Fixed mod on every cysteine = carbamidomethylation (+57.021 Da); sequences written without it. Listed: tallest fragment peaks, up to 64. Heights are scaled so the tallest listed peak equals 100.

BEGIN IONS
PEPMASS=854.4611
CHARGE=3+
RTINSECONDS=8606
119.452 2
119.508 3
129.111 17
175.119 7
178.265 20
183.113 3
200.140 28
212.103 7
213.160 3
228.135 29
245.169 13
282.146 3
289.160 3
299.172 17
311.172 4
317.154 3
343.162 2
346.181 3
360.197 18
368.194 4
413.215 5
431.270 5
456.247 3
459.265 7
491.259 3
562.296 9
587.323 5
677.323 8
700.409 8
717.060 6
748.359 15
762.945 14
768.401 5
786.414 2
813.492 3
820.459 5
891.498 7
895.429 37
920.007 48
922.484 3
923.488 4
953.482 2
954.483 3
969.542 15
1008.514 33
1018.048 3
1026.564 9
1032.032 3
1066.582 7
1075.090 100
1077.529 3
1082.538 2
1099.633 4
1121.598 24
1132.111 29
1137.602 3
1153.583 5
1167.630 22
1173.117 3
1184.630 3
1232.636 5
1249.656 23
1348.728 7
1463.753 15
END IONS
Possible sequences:
1) NLANPNVGAADFVRPGHIFPLVSR [high]
Modifications: none
Molecular formula: C116H181N35O31
Theoretical neutral mass: 2560.3663 Da
Error: -1.9 ppm
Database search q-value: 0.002
Order not fixed by the main ion series: N1-L2, F12-S23
Assignments: 175.119 is y1; 762.945 is y13^2; 820.459 is y14^2; 891.498 is y16^2; 920.007 is y17^2; 969.542 is y18^2; 1026.564 is y19^2; 1075.090 is y20^2; 1132.111 is y21^2; 1167.630 is y22^2; 228.135 is b2; 299.172 is b3; 413.215 is b4; 922.484 is b10; 700.409 is y6-H2O; 1018.048 is y19-NH3^2; 1066.582 is y20-NH3^2; 282.146 is b3-NH3; 200.140 is a2; 212.103 is NP internal; 213.160 is LV internal; 311.172 is PNV internal; 368.194 is PNVG internal

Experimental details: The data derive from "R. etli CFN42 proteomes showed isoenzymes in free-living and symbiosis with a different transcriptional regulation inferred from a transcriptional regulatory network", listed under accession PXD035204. Species sampled: Rhizobium etli CFN 42. Sample details: strain: CFN42; material: free-living cells; setting: free-living culture; time: 6 h growth; medium: minimal medium with ammonium chloride and succinate. Protease for the digest: trypsin. The peptide ions were fragmented by HCD; the mass spectrometer was LTQ.